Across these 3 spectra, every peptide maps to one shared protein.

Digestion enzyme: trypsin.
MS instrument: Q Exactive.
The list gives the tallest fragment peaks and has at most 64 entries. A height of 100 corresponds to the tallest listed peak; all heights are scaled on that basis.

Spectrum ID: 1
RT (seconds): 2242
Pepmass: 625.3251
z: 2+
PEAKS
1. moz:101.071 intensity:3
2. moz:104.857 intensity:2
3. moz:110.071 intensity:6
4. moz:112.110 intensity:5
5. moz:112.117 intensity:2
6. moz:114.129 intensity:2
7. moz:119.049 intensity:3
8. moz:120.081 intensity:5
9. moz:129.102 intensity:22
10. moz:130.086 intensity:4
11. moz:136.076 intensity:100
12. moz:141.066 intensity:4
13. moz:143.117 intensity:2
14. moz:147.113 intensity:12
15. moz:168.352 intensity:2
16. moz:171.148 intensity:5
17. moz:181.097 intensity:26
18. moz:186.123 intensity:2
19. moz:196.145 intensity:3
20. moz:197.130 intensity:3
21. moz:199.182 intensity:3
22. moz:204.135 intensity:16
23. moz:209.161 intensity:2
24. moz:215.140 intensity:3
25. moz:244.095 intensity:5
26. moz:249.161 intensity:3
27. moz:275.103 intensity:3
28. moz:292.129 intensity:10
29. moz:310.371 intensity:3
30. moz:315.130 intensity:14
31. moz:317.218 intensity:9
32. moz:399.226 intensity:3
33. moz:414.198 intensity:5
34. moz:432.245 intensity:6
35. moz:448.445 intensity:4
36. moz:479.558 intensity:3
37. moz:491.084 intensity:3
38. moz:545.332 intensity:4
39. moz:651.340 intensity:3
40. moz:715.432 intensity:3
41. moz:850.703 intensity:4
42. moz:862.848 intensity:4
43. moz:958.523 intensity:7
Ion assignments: 147.113 (y1 +K) | 204.135 (y2 +G) | 317.218 (y3 +I) | 432.245 (y4 +D) | 545.332 (y5 +I) | 715.432 (y7 +AV) | 958.523 (y9 +NE) | 292.129 (b2 +YQ) | 129.102 (y1-H2O) | 130.086 (y1-NH3) | 186.123 (y2-H2O) | 275.103 (b2-NH3) | 244.095 (internal NE) | 315.130 (internal NEA) | 399.226 (internal AVID) | 414.198 (internal NEAV) | 101.071 (Imm-Q) | 136.076 (Imm-Y)
Candidate: YQNEAVIDIGK
Est. probability: 99%
Lower-ranked matches: none found

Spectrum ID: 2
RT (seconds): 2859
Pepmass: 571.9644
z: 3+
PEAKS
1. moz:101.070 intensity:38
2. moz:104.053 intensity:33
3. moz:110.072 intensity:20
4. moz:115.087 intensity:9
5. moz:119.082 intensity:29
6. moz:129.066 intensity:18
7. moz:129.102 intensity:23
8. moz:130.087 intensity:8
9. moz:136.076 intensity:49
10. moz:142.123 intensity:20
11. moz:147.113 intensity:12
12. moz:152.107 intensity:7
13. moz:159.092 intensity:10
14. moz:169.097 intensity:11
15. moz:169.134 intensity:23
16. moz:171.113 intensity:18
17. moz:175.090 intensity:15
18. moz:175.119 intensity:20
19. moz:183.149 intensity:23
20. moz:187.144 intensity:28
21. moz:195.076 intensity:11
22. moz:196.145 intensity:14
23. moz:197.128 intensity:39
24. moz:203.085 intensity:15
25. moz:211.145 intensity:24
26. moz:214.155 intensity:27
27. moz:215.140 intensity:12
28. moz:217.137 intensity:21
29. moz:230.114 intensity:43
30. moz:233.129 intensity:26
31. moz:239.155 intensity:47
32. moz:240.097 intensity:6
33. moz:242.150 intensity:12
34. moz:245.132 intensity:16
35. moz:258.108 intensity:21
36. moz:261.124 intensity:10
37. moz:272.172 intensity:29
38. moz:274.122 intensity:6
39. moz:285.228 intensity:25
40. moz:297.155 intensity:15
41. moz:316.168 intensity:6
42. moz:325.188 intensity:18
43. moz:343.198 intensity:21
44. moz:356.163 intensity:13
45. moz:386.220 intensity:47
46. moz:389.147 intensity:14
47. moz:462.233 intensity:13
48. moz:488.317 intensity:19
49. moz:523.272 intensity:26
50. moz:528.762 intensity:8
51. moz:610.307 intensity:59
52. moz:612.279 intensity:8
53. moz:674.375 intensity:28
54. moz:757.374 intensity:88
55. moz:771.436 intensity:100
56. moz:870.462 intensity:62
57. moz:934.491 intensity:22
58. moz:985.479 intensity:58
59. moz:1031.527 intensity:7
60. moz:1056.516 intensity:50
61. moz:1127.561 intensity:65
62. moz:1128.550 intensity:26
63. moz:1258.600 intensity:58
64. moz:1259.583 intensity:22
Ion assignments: 175.119 (y1 +R) | 272.172 (y2 +P) | 386.220 (y3 +N) | 523.272 (y4 +H) | 610.307 (y5 +S) | 757.374 (y6 +F) | 870.462 (y7 +I) | 985.479 (y8 +D) | 1056.516 (y9 +A) | 528.762 (y9 2+) | 1127.561 (y10 +A) | 1258.600 (y11 +M) | 215.140 (b2 +IT) | 343.198 (b3 +Q) | 197.128 (b2-H2O) | 325.188 (b3-H2O) | 187.144 (a2) | 175.090 (internal MA-CO) | 203.085 (internal MA) | 214.155 (internal QI-CO) | 217.137 (internal IM-CO) | 230.114 (internal TQ) | 242.150 (internal QI) | 245.132 (internal IM) | 258.108 (internal AAD) | 274.122 (internal MAA) | 316.168 (internal IMA) | 389.147 (internal MAAD) | 101.070 (Imm-Q) | 104.053 (Imm-M) | 110.072 (Imm-H)
Candidate: ITQIMAADIFSHNPR
Est. probability: 99%
Lower-ranked matches: none found

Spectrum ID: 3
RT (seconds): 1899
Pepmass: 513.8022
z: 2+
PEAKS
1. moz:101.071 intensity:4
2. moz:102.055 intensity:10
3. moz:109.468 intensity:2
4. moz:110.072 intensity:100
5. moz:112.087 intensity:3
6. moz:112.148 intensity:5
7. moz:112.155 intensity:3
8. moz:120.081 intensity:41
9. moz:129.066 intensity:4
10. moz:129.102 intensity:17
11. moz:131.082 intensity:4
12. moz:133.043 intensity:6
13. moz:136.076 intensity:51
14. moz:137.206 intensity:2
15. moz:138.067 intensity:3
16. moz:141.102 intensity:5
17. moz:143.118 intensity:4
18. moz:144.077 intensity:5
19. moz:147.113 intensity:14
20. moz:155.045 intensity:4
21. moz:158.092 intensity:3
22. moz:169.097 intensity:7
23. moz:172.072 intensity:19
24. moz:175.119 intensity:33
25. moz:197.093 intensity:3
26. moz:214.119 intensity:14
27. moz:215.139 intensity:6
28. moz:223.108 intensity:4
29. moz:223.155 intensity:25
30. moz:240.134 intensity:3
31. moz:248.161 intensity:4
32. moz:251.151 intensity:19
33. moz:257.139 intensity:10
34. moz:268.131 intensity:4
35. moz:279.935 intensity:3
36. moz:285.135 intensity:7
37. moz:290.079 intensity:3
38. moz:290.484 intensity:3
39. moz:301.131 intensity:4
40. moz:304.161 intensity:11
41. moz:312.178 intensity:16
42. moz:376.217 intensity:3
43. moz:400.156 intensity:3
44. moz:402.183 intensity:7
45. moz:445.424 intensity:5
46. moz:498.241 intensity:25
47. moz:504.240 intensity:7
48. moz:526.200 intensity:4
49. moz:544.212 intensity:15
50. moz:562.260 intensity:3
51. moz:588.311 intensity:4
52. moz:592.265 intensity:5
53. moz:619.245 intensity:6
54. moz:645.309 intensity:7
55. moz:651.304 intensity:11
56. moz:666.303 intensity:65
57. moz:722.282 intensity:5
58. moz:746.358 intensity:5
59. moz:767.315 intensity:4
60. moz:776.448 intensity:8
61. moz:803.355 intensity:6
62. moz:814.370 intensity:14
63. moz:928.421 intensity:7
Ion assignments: 147.113 (y1 +K) | 248.161 (y2 +T) | 376.217 (y3 +Q) | 776.448 (y7) | 251.151 (b2 +HL) | 129.102 (y1-H2O) | 223.155 (a2) | 101.071 (Imm-Q) | 110.072 (Imm-H)
Candidate: HLLSSLQTK
Est. probability: 95%
Lower-ranked matches: none found
Probable second peptide in the scan: HFDGSYSTFGEHR [z=3] - 175.119 (y1) | 285.135 (b2) | 312.178 (y2) | 498.241 (y4) | 544.212 (b5) | 645.309 (y5) | 746.358 (y6)

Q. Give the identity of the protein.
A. TPR protein (TPE_1563, S6A082, Treponema pedis).

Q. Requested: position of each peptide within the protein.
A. HLLSSLQTK (399-407), ITQIMAADIFSHNPR (441-455), YQNEAVIDIGK (548-558).

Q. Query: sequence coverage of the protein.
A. They cover 5% of the protein, 35 of its 658 residues.